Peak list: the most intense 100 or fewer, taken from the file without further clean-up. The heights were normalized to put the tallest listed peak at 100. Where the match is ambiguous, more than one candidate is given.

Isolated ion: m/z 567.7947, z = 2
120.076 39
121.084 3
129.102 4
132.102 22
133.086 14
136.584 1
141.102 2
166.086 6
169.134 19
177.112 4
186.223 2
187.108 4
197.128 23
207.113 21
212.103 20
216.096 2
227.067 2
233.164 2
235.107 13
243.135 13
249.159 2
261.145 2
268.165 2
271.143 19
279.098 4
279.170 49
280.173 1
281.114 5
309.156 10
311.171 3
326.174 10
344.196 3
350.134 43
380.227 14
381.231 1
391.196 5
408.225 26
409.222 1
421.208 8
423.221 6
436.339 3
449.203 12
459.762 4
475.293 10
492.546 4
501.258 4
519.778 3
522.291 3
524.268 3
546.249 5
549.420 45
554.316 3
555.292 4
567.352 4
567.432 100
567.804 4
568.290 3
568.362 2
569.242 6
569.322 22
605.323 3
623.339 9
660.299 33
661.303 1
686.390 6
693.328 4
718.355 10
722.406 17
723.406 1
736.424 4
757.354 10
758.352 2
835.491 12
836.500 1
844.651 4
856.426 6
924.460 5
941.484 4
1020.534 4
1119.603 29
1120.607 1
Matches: {"AYDVPNPVFL": 0.99}
Elemental formula: C55H79N11O15
Calculated mass: 1133.5757 Da
Cleavages seen: 8 of 9
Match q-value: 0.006
Protein match: Lanosterol 14-alpha demethylase (CYP51A1, Q16850)
Organism: Homo sapiens
Measured neutral mass: 1133.575 Da
Fragment matches:
y1 132.102
a2 207.113
b2 235.107
y2 279.170
y2 iso1 280.173
int PNP 309.156
int VPN 311.171
int PVF 344.196
b3 350.134
int VPNP 408.225
a4 421.208
b4 449.203
y4 475.293
b5 546.249
int PNPVF 555.292
b6 660.299
b6 iso1 661.303
y6 686.390
b7 757.354
b7 iso1 758.352
b8 856.426

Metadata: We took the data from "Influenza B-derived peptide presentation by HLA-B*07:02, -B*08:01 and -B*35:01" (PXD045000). In terms of species, the sample is from Homo sapiens. Was there a digestion step? No, the peptides were measured without protease treatment. Instrument for these spectra: Q Exactive.